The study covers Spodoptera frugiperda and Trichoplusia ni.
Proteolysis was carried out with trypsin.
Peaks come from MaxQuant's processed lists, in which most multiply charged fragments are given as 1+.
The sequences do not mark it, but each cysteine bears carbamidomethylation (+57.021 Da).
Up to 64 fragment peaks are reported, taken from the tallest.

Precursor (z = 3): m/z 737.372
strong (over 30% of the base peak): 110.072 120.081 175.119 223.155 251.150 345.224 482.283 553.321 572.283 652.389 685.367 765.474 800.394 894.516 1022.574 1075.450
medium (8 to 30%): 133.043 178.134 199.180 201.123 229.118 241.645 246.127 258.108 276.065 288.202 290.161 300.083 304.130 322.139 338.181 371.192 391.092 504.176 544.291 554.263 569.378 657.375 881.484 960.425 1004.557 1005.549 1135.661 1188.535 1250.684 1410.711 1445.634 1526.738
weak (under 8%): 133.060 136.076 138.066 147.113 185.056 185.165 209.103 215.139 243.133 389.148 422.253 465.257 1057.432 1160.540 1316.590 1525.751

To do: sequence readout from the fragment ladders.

The precursor m/z of 737.372 at charge 3+ translates to a neutral mass of 2209.094 Da.

Stepping through the y ions from the C-terminus, beginning from water plus a proton (19.018):
y1 175.119: +156.101 = R
y2 288.202: +113.083 = L/I
y3 345.224: +57.022 = G
y4 482.283: +137.059 = H
y5 553.321: +71.038 = A
y6 652.389: +99.068 = V
y7 765.474: +113.085 = L/I
y8 894.516: +129.042 = E
y9 1022.574: +128.058 = Q
y10 1135.661: +113.087 = L/I
y11 1250.684: +115.023 = D
y12 1410.711: +160.027 = C(+57.02)
y13 1525.751: +115.040 = D
Difference between MH+ and the last y ion: 684.35 = unidentified residues

The b-ion series, read from the N-terminus, with a start of 1.007 (one proton):
b2 251.150: +250.143 = a gap consistent with H + L/I
b3 338.181: +87.031 = S
b5 572.283: +234.102 = a gap consistent with A + Y, or F + S, or H + P
b6 685.367: +113.084 = L/I
b7 800.394: +115.027 = D
b8 960.425: +160.031 = C(+57.02)
b9 1075.450: +115.025 = D
b10 1188.535: +113.085 = L/I
b11 1316.590: +128.055 = Q
b12 1445.634: +129.044 = E

That gives [250.143]S[234.102]LDCDLQELVAHGLR; these steps do not settle the rest. Leu and Ile weigh the same, so both are written L.

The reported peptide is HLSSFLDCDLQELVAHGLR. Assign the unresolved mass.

Gap 250.143 -> HL (250.143)
Gap 234.102 -> SF (234.100)
Total: 2209.095 Da calculated, 2209.094 Da from the precursor.

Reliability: 99%
Annotation:
175.12,y1 +R
288.20,y2 +L
345.22,y3 +G
482.28,y4 +H
241.65,y4^2+
553.32,y5 +A
652.39,y6 +V
765.47,y7 +L
894.52,y8 +E
1022.57,y9 +Q
1135.66,y10 +L
1250.68,y11 +D
1410.71,y12 +C
1525.75,y13 +D
251.15,b2 +HL
338.18,b3 +S
572.28,b5 +SF
685.37,b6 +L
800.39,b7 +D
960.43,b8 +C
1075.45,b9 +D
1188.54,b10 +L
1316.59,b11 +Q
1445.63,b12 +E
465.26,y4-17
1004.56,y9-18
1005.55,y9-17
1057.43,b9-18
223.16,a2
544.29,a5
657.38,a6
1160.54,a10
201.12,internal-LS
209.10,internal-AH
215.14,internal-EL-28
229.12,internal-LD
243.13,internal-EL
258.11,internal-QE
276.07,internal-DC
304.13,internal-SSF-18
322.14,internal-SSF
371.19,internal-LQE
389.15,internal-LDC
391.09,internal-DCD
504.18,internal-LDCD
110.07,imm H
120.08,imm F
133.04,imm C(cam)